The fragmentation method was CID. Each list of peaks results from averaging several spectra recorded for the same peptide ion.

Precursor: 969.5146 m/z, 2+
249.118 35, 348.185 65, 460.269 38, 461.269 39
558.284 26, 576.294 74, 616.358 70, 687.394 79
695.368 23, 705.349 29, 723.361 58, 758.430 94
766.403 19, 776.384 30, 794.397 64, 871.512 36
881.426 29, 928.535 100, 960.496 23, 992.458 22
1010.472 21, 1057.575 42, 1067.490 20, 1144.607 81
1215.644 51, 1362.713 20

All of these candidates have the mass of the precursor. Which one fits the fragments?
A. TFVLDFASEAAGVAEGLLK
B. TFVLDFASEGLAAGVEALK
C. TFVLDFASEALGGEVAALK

Answer: B
b and y ion matches: 13 for A, 19 for B and 14 for C.

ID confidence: high, 99%
Matched peaks: 928.535 is y10, 758.430 is y8, 1144.607 is y12, 687.394 is y7, 576.294 is b5, 616.358 is y6, 348.185 is b3, 794.397 is b7, 723.361 is b6, 1215.644 is y13, 1057.575 is y11, 461.269 is b4, 460.269 is y4, 871.512 is y9, 249.118 is b2, 776.384 is b7-H2O, 881.426 is b8, 705.349 is b6-H2O, 558.284 is b5-H2O, 695.368 is a6, 960.496 is p-H2O++, 992.458 is b9-H2O, 1010.472 is b9, 1362.713 is y14, 1067.490 is b10, 766.403 is a7